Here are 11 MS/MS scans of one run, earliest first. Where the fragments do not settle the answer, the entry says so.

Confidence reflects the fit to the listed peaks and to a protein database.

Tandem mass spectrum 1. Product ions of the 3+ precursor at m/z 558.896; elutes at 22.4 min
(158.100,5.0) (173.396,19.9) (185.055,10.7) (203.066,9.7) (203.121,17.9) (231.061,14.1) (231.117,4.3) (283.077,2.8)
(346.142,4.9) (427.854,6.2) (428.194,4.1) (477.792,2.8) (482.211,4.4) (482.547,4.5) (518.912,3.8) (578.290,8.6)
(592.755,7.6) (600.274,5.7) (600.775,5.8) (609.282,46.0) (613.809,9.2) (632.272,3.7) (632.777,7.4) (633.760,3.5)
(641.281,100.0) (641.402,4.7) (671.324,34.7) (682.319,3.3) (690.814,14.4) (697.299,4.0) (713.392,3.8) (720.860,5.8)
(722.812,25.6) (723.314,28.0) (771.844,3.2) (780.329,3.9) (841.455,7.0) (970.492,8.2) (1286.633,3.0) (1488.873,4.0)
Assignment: DDYPTRDDANW[Dioxidation]M[Oxidation]K (0.40)
Marked peaks: 203.07: a2, 231.06: b2, 427.85: y10³⁺, 482.21: y11³⁺, 482.55: y11³⁺ 13C, 592.76: y9²⁺, 609.28: y10-CH4SO²⁺, 632.27: y10-H2O²⁺, 641.28: y10²⁺, 690.81: y11-CH4SO²⁺, 697.30: y5, 722.81: y11²⁺, 723.31: y11²⁺ 13C, 780.33: y12²⁺

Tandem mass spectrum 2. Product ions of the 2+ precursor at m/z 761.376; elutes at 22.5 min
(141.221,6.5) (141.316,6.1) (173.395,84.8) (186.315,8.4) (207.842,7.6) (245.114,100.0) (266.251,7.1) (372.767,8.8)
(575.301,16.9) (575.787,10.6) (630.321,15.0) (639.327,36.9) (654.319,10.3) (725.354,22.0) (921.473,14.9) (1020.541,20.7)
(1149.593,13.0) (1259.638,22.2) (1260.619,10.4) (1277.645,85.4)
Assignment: EHHLHAPVVEQPE (0.99)
Matched intensity: 72%
Cleavages seen: 6 of 12
Species: Ferrimicrobium acidiphilum
Marked peaks: 245.11: y2, 575.30: b10²⁺, 630.32: b11-H2O²⁺, 639.33: b11²⁺, 654.32: b5, 725.35: b6, 921.47: b8, 1020.54: b9, 1149.59: b10, 1259.64: b11-H2O, 1260.62: b11-NH3, 1277.65: b11

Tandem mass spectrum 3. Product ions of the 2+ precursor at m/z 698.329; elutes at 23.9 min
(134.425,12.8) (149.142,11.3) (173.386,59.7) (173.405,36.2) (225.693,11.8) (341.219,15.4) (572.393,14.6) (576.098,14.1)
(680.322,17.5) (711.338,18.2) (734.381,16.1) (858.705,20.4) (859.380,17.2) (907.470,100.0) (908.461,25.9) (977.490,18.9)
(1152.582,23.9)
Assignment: DQSGTPVSSSQFR (0.75)
Marked peaks: 711.34: y6, 859.38: b9, 907.47: y8, 1152.58: y11

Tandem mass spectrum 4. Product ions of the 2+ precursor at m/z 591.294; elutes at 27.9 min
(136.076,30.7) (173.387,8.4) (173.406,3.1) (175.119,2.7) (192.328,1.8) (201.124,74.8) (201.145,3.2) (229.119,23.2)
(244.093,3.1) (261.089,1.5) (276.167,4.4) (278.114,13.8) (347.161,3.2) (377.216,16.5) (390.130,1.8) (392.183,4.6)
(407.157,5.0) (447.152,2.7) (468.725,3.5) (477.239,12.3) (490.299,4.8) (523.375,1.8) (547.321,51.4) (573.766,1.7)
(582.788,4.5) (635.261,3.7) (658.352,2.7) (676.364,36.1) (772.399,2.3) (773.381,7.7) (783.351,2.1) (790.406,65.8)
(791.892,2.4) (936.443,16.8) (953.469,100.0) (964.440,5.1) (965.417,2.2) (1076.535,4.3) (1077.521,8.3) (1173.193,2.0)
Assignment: DIYNQ[Deamidated]GLTTR (0.99)
Matched intensity: 88%
Cleavages seen: 8 of 9
Species: Ferrimicrobium acidiphilum
Marked peaks: 136.08: imm(Y), 175.12: y1, 201.12: a2, 229.12: b2, 244.09: internal NQ[Deamidated], 276.17: y2, 278.11: internal YN, 377.22: y3, 392.18: b3, 407.16: internal YNQ[Deamidated], 468.73: y8-NH3²⁺, 477.24: y8²⁺, 490.30: y4, 547.32: y5, 658.35: y6-H2O, 676.36: y6, 772.40: y7-H2O, 773.38: y7-NH3, 790.41: y7, 936.44: y8-NH3, 953.47: y8

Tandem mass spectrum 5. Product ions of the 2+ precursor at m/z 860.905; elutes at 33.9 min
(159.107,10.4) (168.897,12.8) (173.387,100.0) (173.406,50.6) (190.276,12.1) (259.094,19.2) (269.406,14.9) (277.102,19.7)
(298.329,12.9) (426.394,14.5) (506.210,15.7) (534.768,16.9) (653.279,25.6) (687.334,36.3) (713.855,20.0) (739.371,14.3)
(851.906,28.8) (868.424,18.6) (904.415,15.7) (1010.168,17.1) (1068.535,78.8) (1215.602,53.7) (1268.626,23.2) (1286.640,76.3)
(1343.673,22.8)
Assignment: ERPEQVESIFAGTEE (0.99)
Matched intensity: 59%
Cleavages seen: 7 of 14
Species: Ferrimicrobium acidiphilum
Marked peaks: 259.09: y2-H2O, 277.10: y2, 506.21: y5, 534.77: b9²⁺, 653.28: y6, 713.86: b13-H2O²⁺, 739.37: b6, 851.91: precursor-H2O²⁺, 868.42: b7, 1068.54: b9, 1215.60: b10, 1268.63: b11-H2O, 1286.64: b11, 1343.67: b12

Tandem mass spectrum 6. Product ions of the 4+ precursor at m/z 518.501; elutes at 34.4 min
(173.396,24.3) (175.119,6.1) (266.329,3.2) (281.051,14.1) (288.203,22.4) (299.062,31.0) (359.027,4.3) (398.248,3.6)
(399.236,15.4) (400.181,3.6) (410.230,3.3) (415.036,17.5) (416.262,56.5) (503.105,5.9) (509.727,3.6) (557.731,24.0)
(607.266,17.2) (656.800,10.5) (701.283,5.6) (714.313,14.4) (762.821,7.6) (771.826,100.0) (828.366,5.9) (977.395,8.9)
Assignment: GQRDDEFQ[Deamidated]HVVDDIQLR (0.95)
Matched intensity: 73%
Cleavages seen: 10 of 16
Species: Ferrimicrobium acidiphilum
Marked peaks: 175.12: y1, 288.20: y2, 398.25: y3-H2O, 399.24: y3-NH3, 416.26: y3, 557.73: b9²⁺, 607.27: b10²⁺, 656.80: b11²⁺, 701.28: b6, 714.31: b12²⁺, 762.82: b13-H2O²⁺, 771.83: b13²⁺, 828.37: b14²⁺, 977.40: b8

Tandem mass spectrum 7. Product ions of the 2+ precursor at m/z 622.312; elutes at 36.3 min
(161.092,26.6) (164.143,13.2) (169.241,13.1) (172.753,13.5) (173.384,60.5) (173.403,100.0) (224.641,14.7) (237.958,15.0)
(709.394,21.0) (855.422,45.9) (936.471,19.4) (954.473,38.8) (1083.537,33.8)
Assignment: AGIGLDNVDVEAA (0.70)
Marked peaks: 161.09: y2, 855.42: b9, 936.47: b10-H2O, 954.47: b10, 1083.54: b11

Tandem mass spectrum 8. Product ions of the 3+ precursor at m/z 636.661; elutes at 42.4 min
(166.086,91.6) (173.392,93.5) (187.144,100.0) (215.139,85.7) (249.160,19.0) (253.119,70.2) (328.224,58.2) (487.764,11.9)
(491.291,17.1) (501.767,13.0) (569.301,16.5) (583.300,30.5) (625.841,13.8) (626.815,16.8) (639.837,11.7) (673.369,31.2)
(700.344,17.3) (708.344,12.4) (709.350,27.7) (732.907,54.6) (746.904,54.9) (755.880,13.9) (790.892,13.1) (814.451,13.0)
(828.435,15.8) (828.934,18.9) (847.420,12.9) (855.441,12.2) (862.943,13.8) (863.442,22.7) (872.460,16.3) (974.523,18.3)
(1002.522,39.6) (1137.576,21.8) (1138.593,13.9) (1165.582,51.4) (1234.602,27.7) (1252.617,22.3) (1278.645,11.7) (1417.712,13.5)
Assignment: TLIYPIAHHLEGFYSF (0.90)
Matched intensity: 52%
Cleavages seen: 7 of 15
Species: Ferrimicrobium acidiphilum
Marked peaks: 166.09: y1, 187.14: a2, 215.14: b2, 253.12: y2, 328.22: b3, 491.29: b4, 673.37: b12²⁺, 700.34: y12-H2O²⁺, 709.35: y12²⁺, 746.90: b13²⁺, 828.44: b14²⁺, 828.93: b14²⁺ 13C, 847.42: y14²⁺, 862.94: b15-H2O²⁺, 863.44: b15-H2O²⁺ 13C

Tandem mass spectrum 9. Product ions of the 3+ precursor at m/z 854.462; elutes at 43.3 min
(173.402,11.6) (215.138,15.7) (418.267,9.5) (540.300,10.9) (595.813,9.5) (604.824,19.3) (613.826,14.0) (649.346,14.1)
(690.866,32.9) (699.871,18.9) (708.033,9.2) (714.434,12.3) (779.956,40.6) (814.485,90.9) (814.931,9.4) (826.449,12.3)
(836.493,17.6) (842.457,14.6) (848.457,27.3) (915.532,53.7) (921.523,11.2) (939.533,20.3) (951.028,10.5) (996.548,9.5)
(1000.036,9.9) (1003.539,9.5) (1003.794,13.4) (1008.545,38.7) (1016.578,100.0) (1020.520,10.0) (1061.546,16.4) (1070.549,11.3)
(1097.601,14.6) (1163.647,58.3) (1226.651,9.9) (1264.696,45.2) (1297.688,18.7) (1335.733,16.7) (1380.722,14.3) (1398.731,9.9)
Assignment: Q[Deamidated]LGGMKPIIGTEATFTTPWLTAVK (0.85)
Matched intensity: 74%
Cleavages seen: 11 of 23
Species: Ferrimicrobium acidiphilum
Marked peaks: 215.14: a2, 418.27: y4, 540.30: b11-H2O²⁺, 604.82: b12-H2O²⁺, 613.83: b12²⁺, 649.35: b13²⁺, 690.87: b14-H2O²⁺, 699.87: b14²⁺, 814.49: y7, 814.93: b16-H2O²⁺, 826.45: b8, 848.46: precursor-H2O³⁺, 915.53: y8, 921.52: b9-H2O, 939.53: b9, 996.55: b10, 1016.58: y9, 1097.60: b11, 1163.65: y10, 1226.65: b12, 1264.70: y11, 1297.69: b13, 1335.73: y12, 1380.72: b14-H2O, 1398.73: b14

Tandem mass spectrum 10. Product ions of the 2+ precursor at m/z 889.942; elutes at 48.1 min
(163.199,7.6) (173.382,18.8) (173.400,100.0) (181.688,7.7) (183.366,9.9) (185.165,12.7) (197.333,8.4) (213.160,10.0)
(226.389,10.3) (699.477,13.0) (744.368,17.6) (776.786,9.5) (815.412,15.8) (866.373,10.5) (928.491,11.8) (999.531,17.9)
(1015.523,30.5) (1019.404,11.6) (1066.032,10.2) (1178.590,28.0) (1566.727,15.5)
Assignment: LVDSWYSLAGFALHEA (0.90)
Matched intensity: 38%
Cleavages seen: 6 of 15
Species: Ferrimicrobium acidiphilum
Marked peaks: 185.17: a2, 213.16: b2, 744.37: y7, 815.41: y8, 928.49: y9, 1015.52: y10, 1178.59: y11, 1566.73: y14

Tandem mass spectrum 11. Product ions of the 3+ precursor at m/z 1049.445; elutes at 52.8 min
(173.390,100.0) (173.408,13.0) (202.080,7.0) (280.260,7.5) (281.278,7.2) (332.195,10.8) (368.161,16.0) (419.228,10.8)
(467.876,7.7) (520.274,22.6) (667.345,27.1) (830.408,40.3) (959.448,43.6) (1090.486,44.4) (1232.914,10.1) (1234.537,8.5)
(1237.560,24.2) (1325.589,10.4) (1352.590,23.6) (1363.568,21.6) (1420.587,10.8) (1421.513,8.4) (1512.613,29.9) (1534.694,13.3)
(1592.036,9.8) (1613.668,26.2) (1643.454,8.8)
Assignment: YGFVW[Dioxidation]QGNSYEGLTC[Carbamidomethyl]DFMEYFTSAGGK (0.80)
Marked peaks: 332.20: y4, 368.16: b3, 419.23: y5, 520.27: y6, 667.35: y7, 830.41: y8, 959.45: y9, 1090.49: y10, 1234.54: b10, 1237.56: y11, 1352.59: y12, 1363.57: b11, 1420.59: b12, 1512.61: y13, 1613.67: y14

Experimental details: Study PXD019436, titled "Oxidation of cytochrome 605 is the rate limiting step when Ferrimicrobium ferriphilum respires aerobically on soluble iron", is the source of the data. Species sampled: Ferrimicrobium acidiphilum DSM 19497. Digest: trypsin. MS/MS on Orbitrap Fusion, fragmentation by HCD.